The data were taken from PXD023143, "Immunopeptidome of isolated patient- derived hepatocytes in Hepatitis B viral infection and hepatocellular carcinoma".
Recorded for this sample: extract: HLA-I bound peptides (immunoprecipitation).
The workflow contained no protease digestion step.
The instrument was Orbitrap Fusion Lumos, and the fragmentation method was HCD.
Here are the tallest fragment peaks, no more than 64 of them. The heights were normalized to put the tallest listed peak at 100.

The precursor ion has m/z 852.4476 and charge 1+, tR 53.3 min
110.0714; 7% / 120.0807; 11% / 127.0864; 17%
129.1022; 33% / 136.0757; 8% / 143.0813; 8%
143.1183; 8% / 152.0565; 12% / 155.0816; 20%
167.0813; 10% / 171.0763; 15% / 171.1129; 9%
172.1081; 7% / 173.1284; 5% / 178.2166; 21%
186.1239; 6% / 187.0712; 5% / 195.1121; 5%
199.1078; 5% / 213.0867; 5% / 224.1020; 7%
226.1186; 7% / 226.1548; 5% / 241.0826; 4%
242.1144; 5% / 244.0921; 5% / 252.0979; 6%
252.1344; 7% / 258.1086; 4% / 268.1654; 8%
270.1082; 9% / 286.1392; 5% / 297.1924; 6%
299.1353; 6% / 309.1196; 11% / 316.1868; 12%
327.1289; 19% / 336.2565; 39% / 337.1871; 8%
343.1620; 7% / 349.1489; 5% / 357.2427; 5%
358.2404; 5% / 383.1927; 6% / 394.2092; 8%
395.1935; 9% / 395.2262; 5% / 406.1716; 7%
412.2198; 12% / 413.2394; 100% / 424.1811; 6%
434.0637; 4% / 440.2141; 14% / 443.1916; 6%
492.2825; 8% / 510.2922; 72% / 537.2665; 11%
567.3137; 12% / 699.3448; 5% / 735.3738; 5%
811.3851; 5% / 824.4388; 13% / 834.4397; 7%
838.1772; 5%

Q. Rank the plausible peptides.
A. GLDGPPPTV 0.99

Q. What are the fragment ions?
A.
316.1868 y3
413.2394 y4
510.2922 y5
567.3137 y6
171.1129 b2
286.1392 b3
343.1620 b4
440.2141 b5
537.2665 b6
735.3738 b8
395.2262 y4-H2O
492.2825 y5-H2O
143.1183 a2
412.2198 a5
834.4397 precursor-H2O
252.1344 internal GPP
270.1082 internal DGP
383.1927 internal LDGP

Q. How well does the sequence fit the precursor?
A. The calculated m/z comes out at 852.4462, for an error of +1.7 ppm.